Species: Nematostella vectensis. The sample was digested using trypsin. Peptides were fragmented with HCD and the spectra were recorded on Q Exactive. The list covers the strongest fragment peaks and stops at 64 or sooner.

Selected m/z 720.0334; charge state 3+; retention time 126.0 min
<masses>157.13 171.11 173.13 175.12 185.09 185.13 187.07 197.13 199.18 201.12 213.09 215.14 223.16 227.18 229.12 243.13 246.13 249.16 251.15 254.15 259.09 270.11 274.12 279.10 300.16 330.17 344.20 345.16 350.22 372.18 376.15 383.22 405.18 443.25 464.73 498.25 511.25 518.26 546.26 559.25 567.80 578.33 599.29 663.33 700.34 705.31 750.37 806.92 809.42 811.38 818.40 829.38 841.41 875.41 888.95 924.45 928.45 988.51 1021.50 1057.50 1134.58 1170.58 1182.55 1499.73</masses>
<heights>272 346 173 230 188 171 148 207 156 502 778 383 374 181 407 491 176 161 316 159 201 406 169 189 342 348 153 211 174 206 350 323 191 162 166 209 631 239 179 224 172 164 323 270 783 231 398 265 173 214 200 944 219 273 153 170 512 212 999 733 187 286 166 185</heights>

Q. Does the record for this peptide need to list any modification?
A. Negative.

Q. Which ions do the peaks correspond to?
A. 171.11 (b2), 175.12 (y1), 270.11 (int GPD), 330.17 (int ITD), 376.15 (int PDY), 383.22 (y3), 443.25 (int ITDL), 464.73 (y8^2), 498.25 (y4), 518.26 (a5), 546.26 (b5), 599.29 (y5), 663.33 (y17^3), 700.34 (y6), 705.31 (int PDYITD), 750.37 (y13^2), 806.92 (y14^2), 811.38 (y7-H2O), 829.38 (y7), 875.41 (b8), 928.45 (y8), 988.51 (b9), 1057.50 (y9), 1170.58 (y10), 1499.73 (y13)

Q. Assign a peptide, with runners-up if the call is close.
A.
1. LGPDYITDLLEVETTDHAR (0.99)